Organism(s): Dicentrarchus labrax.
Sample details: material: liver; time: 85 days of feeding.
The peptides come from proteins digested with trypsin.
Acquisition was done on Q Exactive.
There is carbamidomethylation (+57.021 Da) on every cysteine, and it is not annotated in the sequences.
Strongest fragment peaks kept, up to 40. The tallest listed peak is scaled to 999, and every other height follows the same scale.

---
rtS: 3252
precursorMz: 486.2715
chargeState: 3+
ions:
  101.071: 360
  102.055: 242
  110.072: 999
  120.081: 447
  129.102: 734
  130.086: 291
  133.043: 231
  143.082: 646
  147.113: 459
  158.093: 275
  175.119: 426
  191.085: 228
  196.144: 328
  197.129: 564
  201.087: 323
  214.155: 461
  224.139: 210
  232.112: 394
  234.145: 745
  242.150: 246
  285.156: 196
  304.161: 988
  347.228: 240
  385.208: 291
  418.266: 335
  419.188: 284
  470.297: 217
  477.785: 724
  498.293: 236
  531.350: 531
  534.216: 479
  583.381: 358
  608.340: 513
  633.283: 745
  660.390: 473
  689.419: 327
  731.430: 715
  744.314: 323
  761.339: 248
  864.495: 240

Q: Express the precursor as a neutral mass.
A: With 1.00728 as the proton mass, (m/z − 1.00728) × 3 = 1455.793 Da.

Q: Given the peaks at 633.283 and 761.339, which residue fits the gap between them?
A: The gap is 128.056, which matches glutamine (Q), residue mass 128.059.

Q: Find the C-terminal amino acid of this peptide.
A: Residue: arginine (R).

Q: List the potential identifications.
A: LKEVILQVDDER [0.99]

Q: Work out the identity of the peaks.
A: 101.07 imm Q | 102.06 imm E | 158.09 y1-NH3 | 175.12 y1 | 304.16 y2 | 419.19 y3 | 470.30 b4 | 534.22 y4 | 583.38 b5 | 633.28 y5 | 744.31 y6-NH3 | 761.34 y6
Probably co-isolated: QLAELAISK [z=2] - 147.11 y1 | 234.15 y2 | 242.15 b2 | 347.23 y3 | 418.27 y4 | 531.35 y5 | 660.39 y6 | 731.43 y7